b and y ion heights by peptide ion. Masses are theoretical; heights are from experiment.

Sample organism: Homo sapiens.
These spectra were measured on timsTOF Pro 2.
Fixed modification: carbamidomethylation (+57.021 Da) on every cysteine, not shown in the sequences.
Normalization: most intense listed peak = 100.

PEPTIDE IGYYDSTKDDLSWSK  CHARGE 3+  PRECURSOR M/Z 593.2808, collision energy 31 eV
497.239	27	b4
583.788	100	y10++
612.266	25	b5
620.340	29	y5
641.302	44	y11++
722.833	38	y12++
735.367	9	y6
800.346	33	b7
804.365	42	y13++
832.876	95	y14++
850.394	18	y7
978.489	33	y8
1281.596	16	y11
1444.659	5	y12

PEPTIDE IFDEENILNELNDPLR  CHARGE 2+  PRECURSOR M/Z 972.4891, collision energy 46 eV
385.256	84	y3
614.326	89	y5
727.410	74	y6
861.399	74	b7
970.495	38	y8
974.483	100	b8
1330.652	52	b11

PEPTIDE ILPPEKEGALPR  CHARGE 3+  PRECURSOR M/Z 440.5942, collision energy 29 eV
272.172	62	y2
385.256	39	y3
450.251	100	y8++
456.293	42	y4
498.777	98	y9++
513.314	59	y5
547.304	76	y10++
642.357	85	y6
770.452	62	y7
899.495	57	y8
996.547	62	y9